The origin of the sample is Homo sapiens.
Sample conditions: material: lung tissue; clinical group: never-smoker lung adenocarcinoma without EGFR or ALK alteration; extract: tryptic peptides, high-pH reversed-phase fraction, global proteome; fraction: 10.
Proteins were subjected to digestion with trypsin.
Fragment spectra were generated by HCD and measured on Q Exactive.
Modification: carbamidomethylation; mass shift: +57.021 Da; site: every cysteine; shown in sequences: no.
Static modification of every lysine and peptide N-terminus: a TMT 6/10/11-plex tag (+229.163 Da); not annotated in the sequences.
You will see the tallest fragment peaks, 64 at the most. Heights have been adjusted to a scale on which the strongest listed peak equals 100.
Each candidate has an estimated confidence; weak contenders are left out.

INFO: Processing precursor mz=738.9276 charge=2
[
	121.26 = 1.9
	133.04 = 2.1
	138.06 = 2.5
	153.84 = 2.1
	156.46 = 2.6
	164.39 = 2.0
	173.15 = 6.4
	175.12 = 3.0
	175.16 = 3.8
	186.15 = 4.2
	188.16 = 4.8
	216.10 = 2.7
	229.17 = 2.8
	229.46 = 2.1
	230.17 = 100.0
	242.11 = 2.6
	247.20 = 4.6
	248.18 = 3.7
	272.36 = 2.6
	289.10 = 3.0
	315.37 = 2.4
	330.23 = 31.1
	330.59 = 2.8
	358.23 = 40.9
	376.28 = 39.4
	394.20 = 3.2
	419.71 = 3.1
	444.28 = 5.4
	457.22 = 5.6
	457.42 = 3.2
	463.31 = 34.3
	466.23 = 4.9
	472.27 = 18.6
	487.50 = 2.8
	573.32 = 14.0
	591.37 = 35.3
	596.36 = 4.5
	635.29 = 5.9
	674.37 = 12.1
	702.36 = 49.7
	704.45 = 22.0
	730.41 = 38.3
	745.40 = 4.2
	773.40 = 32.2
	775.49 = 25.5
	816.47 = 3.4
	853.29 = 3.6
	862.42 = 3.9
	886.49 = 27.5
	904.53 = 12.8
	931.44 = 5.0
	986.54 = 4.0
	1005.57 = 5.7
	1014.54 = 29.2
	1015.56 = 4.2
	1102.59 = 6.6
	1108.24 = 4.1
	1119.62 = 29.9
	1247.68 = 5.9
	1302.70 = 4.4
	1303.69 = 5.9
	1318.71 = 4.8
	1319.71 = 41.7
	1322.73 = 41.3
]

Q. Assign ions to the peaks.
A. 216.10 int. NT, 230.17 whole tag, 330.23 a1, 358.23 b1, 376.28 y1, 444.28 a2, 463.31 y2, 472.27 b2, 573.32 b3, 591.37 y3, 702.36 b4, 704.45 y4, 730.41 prec-NH3^2, 745.40 a5, 773.40 b5, 775.49 y5, 886.49 b6, 904.53 y6, 1005.57 y7, 1014.54 b7, 1102.59 y8-NH3, 1119.62 y8

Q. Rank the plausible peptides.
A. QNTEALQSK (confident, 99%)

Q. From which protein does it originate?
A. 2,4-dienoyl-CoA reductase [(3E)-enoyl-CoA-producing], mitochondrial (DECR1, Q16698), residues 34 to 42.

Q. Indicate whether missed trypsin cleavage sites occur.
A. None present.